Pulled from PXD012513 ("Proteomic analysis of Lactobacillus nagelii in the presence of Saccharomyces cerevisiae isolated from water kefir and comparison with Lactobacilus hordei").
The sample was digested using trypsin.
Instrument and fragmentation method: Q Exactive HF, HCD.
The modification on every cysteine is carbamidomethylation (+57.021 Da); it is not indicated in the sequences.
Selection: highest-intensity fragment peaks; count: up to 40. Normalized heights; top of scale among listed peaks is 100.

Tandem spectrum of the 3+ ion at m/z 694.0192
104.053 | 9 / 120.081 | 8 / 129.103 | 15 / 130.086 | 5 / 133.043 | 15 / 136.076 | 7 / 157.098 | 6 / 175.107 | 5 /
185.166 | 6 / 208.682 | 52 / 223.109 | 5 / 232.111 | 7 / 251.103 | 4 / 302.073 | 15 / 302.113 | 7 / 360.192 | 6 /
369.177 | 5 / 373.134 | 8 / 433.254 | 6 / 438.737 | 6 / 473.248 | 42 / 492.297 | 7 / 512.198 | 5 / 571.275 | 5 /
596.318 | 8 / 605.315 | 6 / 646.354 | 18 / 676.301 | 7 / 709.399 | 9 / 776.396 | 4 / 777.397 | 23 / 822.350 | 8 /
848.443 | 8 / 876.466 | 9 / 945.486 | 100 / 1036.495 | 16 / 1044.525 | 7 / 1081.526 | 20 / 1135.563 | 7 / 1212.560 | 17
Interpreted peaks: {"y5": 605.315, "y8": 848.443, "y9": 945.486, "y9^2+": 473.248, "b6": 646.354, "b7": 777.397, "b8": 876.466, "b8^2+": 438.737, "b9": 1036.495, "b10": 1135.563, "y1-H2O": 129.103, "y1-NH3": 130.086, "internal GV": 157.098, "internal PYV": 360.192, "internal PSGVTE": 571.275, "immonium M": 104.053, "immonium C(cam)": 133.043, "immonium Y": 136.076}
Top candidate: TGKPYVMVCVPSGVTEVEK
How sure: 90%
Modifications: only the fixed ones | Theoretical neutral mass: 2079.0380 Da | Error: -1.1 ppm | Share of listed intensity explained: 58% | Backbone bonds with an ion: 7 of 18 | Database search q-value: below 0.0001 | Protein match: Cell shape-determining protein MreB (mreB, A0A3S6QNM2) | Order taken from the database: T1-V6, S12-V14, T15-K19